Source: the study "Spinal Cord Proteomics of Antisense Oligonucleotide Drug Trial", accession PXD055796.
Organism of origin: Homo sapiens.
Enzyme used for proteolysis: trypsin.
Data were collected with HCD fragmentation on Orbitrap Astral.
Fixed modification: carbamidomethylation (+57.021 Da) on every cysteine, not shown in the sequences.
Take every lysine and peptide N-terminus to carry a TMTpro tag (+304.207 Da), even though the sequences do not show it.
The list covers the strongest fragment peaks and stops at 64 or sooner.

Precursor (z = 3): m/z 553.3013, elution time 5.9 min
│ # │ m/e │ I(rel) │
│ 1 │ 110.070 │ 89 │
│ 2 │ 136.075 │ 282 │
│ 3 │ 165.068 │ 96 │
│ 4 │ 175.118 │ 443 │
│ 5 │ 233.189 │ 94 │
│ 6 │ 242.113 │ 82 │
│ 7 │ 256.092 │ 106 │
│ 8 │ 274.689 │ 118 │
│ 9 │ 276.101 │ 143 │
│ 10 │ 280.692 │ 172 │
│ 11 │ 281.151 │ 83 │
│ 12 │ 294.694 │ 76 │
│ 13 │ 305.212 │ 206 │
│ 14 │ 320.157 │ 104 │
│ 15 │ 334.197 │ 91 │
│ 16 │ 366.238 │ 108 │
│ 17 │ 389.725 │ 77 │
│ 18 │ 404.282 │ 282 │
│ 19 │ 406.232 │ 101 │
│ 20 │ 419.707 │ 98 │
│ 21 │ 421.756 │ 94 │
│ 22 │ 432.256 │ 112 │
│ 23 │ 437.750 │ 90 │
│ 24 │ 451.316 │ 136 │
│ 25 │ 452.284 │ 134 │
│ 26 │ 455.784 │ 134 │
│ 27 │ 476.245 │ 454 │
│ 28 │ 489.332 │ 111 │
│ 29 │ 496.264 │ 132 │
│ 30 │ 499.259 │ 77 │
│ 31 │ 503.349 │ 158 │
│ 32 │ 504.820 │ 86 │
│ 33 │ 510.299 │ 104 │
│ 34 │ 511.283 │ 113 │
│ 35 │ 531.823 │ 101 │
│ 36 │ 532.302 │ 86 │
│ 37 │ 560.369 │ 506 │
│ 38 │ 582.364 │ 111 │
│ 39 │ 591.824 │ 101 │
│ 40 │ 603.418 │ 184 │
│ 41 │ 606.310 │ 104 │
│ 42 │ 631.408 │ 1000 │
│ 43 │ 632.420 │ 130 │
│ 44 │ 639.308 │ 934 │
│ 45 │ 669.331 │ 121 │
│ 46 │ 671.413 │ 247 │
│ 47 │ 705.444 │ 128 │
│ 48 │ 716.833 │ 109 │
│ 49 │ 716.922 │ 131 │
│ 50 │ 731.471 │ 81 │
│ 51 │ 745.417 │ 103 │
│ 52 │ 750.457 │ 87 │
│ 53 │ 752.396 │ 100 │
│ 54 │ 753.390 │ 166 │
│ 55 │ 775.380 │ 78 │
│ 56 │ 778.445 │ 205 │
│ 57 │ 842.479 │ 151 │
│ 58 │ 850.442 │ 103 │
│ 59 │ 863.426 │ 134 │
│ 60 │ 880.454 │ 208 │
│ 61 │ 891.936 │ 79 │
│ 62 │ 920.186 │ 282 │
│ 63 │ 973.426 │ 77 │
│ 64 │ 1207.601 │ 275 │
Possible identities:
1) VVGAM[+15.9949]QLYSVDR, 0.99
Modifications: oxidation on M5
Precursor mass error: -0.5 ppm
Cleavages seen: 9 of 11
Observed mass: 1656.882 Da
Order taken from the database: S9-D11
Explained peaks: 175.118 y1, 476.245 y4, 639.308 y5, 320.157 y5(2+), 752.396 y6, 880.454 y7, 404.282 b1, 503.349 b2, 560.369 b3, 631.408 b4, 778.445 b5, 863.426 y7-NH3, 603.418 a4, 276.101 internal-M[+15.9949]Q, 136.075 imm(Y), 305.212 whole tag